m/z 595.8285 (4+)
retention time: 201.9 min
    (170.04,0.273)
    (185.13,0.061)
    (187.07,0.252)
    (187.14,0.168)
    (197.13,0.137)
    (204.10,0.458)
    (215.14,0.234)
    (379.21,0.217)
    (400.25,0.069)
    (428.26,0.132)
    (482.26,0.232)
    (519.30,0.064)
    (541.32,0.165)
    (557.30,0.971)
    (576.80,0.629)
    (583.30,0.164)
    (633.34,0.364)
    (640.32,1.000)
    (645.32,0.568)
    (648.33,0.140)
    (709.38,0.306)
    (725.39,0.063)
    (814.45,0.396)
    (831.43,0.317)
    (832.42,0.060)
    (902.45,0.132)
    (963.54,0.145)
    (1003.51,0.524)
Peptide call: RTGLEPAQINLHSPLLGGFFGR - 0.90
Molecular formula: C108H170N32O29
Bond coverage: 8 of 21
Protein match: Isoquinoline 1-oxidoreductase, beta subunit (PP_3622, Q88GU5)
Protein positions: 405-426
Observed mass: 2379.285 Da
Order not shown by the fragments: R1-L4, P6-A7, Q8-S13, P14-L15, G18-F19, F20-R22
Labelled peaks:
    (170.04,0.273) [?]
    (185.13,0.061) [?]
    (187.07,0.252) [?]
    (187.14,0.168) [?]
    (197.13,0.137) [?]
    (204.10,0.458) [?]
    (215.14,0.234) [?]
    (379.21,0.217) [y3]
    (400.25,0.069) [?]
    (428.26,0.132) [b4]
    (482.26,0.232) [?]
    (519.30,0.064) [?]
    (541.32,0.165) [?]
    (557.30,0.971) [b5]
    (576.80,0.629) [?]
    (583.30,0.164) [y5]
    (633.34,0.364) [?]
    (640.32,1.000) [y6]
    (645.32,0.568) [?]
    (648.33,0.140) [?]
    (709.38,0.306) [b13 2+]
    (725.39,0.063) [b7]
    (814.45,0.396) [b15 2+]
    (831.43,0.317) [?]
    (832.42,0.060) [?]
    (902.45,0.132) [?]
    (963.54,0.145) [y9]
    (1003.51,0.524) [?]

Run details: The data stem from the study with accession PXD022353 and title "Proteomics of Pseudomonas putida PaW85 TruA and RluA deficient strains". The material is from Pseudomonas putida KT2440. Sample conditions: strain: PaW85 (KT2440 isogenic); material: whole cells; genotype: rluA deletion; medium: M9 glucose + casamino acids; time: mid-log phase. Digestion protease: trypsin. Instrument | LTQ Orbitrap XL.